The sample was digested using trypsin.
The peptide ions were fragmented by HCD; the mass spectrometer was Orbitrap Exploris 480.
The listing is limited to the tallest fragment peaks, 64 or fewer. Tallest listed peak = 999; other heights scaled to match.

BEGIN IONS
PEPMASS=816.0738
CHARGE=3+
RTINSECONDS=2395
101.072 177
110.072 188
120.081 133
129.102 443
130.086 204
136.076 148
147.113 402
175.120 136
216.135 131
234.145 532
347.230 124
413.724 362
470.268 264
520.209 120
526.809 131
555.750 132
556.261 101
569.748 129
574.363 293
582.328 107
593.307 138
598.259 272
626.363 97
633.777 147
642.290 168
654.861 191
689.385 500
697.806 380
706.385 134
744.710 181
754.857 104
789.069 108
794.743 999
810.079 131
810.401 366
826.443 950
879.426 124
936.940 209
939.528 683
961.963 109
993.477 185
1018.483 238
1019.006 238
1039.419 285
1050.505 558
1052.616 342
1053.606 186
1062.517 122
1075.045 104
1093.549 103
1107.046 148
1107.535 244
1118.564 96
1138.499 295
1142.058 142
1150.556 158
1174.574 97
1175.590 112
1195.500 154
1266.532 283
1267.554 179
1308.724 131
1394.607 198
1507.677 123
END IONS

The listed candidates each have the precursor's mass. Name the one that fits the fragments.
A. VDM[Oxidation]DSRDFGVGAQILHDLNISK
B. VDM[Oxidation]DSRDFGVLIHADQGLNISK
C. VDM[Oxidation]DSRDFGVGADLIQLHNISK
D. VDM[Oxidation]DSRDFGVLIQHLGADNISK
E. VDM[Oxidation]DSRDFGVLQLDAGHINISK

Choice A (VDM[Oxidation]DSRDFGVGAQILHDLNISK). Matching the b and y ions to the spectrum gives 31 for A, 15 for B, 18 for C, 13 for D and 15 for E.

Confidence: 99%
Marked peaks: 101.072 = imm. Q; 110.072 = imm. H; 120.081 = imm. F; 129.102 = y1-H2O+; 130.086 = y1-NH3+; 147.113 = y1+; 216.135 = y2-H2O+; 234.145 = y2+; 347.230 = y3+; 413.724 = y7++; 470.268 = y8++; 520.209 = b9++; 526.809 = y9++; 569.748 = b10++; 574.363 = y5+; 582.328 = y10-NH3++; 598.259 = b11++; 626.363 = y11++; 633.777 = b12++; 654.861 = y12++; 689.385 = y6+; 697.806 = b13++; 744.710 = y20+++; 794.743 = precursor-CH4SO+++; 810.079 = precursor-H2O+++; 810.401 = precursor-NH3+++; 826.443 = y7+; 879.426 = b16++; 936.940 = b17++; 939.528 = y8+; 993.477 = b18++; 1039.419 = b9+; 1050.505 = b19++; 1052.616 = y9+; 1107.046 = b20++; 1138.499 = b10+; 1142.058 = b21-NH3++; 1150.556 = b21++; 1195.500 = b11+; 1266.532 = b12+; 1308.724 = y12+; 1394.607 = b13+; 1507.677 = b14+